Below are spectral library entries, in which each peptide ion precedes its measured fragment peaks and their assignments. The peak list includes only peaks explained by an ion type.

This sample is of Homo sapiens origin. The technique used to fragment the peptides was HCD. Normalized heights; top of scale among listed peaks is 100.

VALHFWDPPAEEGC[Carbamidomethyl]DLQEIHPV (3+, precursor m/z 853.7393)
-----
#1 (869.430 100) (b7)
#2 (215.139 70) (y2)
#3 (110.071 68) (imm H)
#4 (352.197 61) (y3)
#5 (120.080 37) (imm F)
#6 (334.189 30) (y3-H2O)
#7 (594.320 29) (y5)
#8 (568.326 27) (b5)
#9 (395.191 27) (int. PPAE)
#10 (102.055 25) (imm E)
#11 (950.478 24) (y8)
#12 (380.192 23) (int. EIH)
#13 (722.374 22) (y6)
#14 (1167.524 20) (y10)
#15 (705.351 19) (y6-NH3)
#16 (966.468 18) (b8)
#17 (421.256 18) (b4)
#18 (524.234 18) (int. PPAEE)
#19 (251.150 18) (int. LH)
#20 (169.097 18) (int. PA)
#21 (101.071 18) (imm Q)
#22 (754.396 16) (b6)
#23 (586.237 16) (int. HFWD)
#24 (266.149 16) (int. PPA)
#25 (567.787 15) (b10^2)
#26 (483.745 15) (b8^2)
#27 (171.113 14) (b2)
#28 (298.140 14) (int. PAE)
#29 (197.129 13) (y2-H2O)
#30 (333.086 13) (int. GC[Carbamidomethyl]D)
#31 (835.465 8) (y7)
#32 (185.129 8) (int. AL)
#33 (632.310 8) (b11^2)
#34 (285.134 8) (int. HF)
#35 (704.368 7) (y6-H2O)
#36 (465.282 7) (y4)
#37 (540.325 7) (a5)
#38 (276.065 7) (int. C[Carbamidomethyl]D)
-----
Certainty: 99%

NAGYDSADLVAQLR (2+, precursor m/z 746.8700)
-----
#1 (1087.575 100) (y10)
#2 (186.087 78) (b2)
#3 (972.546 70) (y9)
#4 (1307.658 60) (y12)
#5 (814.479 56) (y7)
#6 (487.300 55) (y4)
#7 (586.365 45) (y5)
#8 (885.517 43) (y8)
#9 (699.452 42) (y6)
#10 (243.109 41) (b3)
#11 (158.092 41) (a2)
#12 (136.076 30) (imm Y)
#13 (1250.635 26) (y11)
#14 (169.061 18) (b2-NH3)
#15 (416.262 16) (y3)
#16 (193.097 14) (int. GY-CO)
#17 (175.119 12) (y1)
#18 (288.202 11) (y2)
#19 (143.118 6) (int. VA-CO)
#20 (226.082 6) (b3-NH3)
#21 (521.197 6) (b5)
#22 (336.118 5) (int. GYD)
#23 (1069.565 5) (y10-H2O)
#24 (171.113 4) (int. VA)
#25 (221.093 4) (int. GY)
#26 (292.127 3) (int. AGY)
#27 (407.153 3) (int. AGYD)
#28 (279.096 3) (int. YD)
-----
Certainty: 99%

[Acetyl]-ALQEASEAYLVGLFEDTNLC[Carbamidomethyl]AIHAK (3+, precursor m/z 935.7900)
-----
#1 (1588.781 100) (y14)
#2 (199.144 90) (a2)
#3 (355.204 75) (b3)
#4 (1418.681 73) (y12)
#5 (209.128 48) (b2-H2O)
#6 (1271.610 44) (y11)
#7 (842.387 41) (b8)
#8 (227.139 40) (b2)
#9 (1687.834 33) (y15)
#10 (258.108 32) (int. QE)
#11 (1142.560 32) (y10)
#12 (1161.587 31) (y21^2)
#13 (484.241 30) (b4)
#14 (1531.754 26) (y13)
#15 (329.144 23) (int. QEA)
#16 (699.374 15) (y6)
#17 (555.277 14) (b5)
#18 (794.886 14) (y14^2)
#19 (1027.524 12) (y9)
#20 (242.150 12) (int. LQ)
#21 (1005.472 11) (b9)
#22 (235.108 10) (int. AY)
#23 (288.120 10) (int. EAS)
-----
Certainty: 90%